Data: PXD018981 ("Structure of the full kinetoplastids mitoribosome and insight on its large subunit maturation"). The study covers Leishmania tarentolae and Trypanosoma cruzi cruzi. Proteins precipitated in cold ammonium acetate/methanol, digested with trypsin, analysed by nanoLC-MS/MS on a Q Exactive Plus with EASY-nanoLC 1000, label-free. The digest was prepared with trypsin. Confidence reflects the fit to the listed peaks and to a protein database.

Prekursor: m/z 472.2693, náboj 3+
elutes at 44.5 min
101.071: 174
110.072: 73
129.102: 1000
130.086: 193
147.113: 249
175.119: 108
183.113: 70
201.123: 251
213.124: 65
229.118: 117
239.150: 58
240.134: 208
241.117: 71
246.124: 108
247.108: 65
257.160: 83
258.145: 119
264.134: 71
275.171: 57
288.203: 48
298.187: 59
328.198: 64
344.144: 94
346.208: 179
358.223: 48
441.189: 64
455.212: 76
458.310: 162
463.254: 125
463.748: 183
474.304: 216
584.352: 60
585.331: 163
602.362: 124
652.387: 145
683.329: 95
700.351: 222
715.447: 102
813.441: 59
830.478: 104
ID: KEVDLDLQKAQK
Est. probability: 99%
Chemical formula: C61H107N17O21 | Error: +2.3 ppm | Intensity explained: 74% | Backbone bonds with an ion: 8 of 11 | Precursor neutral mass: 1413.786 Da | Residues whose order the peaks leave open: K1-E2, V3-L5
Assigned peaks: y1-H2O 129.102, internal EV-CO 201.123, y1 147.113, b6 700.351, y4 474.304, b2-H2O 240.134, y1-NH3 130.086, y3 346.208, immonium Q 101.071, b5 585.331, y5 602.362, b2 258.145, internal EV 229.118, y7 830.478, y6 715.447, b6-NH3 683.329, internal EVD 344.144, y2-H2O 257.160, b4-NH3 455.212, b2-NH3 241.117, y3-H2O 328.198, b7 813.441, y2 275.171, y6^2 358.223